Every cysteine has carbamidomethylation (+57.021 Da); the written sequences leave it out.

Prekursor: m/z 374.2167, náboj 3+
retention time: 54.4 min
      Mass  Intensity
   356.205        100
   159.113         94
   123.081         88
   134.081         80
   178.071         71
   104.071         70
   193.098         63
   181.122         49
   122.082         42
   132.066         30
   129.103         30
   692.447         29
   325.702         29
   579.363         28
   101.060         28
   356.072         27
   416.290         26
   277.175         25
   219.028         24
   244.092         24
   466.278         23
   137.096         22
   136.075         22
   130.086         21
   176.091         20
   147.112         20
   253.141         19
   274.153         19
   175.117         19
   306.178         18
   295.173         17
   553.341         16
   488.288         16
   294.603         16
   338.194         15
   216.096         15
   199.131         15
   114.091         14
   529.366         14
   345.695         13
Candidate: IFQTVTNGLK
Estimated probability: 60%
Alternatives: none in contention
Fragment annotation: 159.113 y3++; 129.103 y1-H2O; 130.086 y1-NH3; 147.112 y1

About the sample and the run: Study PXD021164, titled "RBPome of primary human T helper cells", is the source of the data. The material is from Homo sapiens. The protease here was trypsin. Run on Q Exactive HF, fragmented with HCD.